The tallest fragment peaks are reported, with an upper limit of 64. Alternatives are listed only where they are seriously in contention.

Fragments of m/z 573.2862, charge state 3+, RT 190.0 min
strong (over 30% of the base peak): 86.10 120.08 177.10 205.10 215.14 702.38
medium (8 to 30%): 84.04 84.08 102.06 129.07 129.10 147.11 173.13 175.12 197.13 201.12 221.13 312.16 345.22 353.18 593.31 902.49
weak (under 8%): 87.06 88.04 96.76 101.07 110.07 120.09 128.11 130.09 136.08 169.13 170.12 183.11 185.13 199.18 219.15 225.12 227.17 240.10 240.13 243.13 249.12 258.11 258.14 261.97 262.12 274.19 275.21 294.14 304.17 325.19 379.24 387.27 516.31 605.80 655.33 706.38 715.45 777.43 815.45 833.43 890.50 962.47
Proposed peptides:
1. GFGFVTFENDETVKK, 0.99
Modifications: none
Elemental formula: C79H116N18O25
Cleavages seen: 8 of 14
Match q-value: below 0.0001
Protein match: RRM domain-containing protein (TRIADDRAFT_54175, B3RRB5)
Neutral mass: 1716.837 Da
Ions assigned: E-H2O immonium = 84.04; K-NH3 immonium = 84.08; N immonium = 87.06; D immonium = 88.04; E immonium = 102.06; F immonium = 120.08; y1-H2O = 129.10; y1-NH3 = 130.09; y1 = 147.11; a2 = 177.10; b2 = 205.10; b3 = 262.12; y2 = 275.21; GFV internal = 304.17; y10²⁺ = 605.80; y11²⁺ = 655.33; y7 = 833.43; y8 = 962.47
Probably co-isolated: EISLGEELVR/2 at m/z 572.81, with y1 = 175.12; b2 = 243.13; y2 = 274.19; y3 = 387.27; y4 = 516.31; y6 = 702.38; y7 = 815.45; y8 = 902.49

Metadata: Sample from Trichoplax sp. H2. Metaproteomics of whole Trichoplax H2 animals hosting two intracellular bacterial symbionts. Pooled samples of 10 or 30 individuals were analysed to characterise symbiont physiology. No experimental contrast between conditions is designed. The sample: material: whole animals. The peptides come from proteins digested with trypsin. Spectra were recorded on Q Exactive using HCD fragmentation.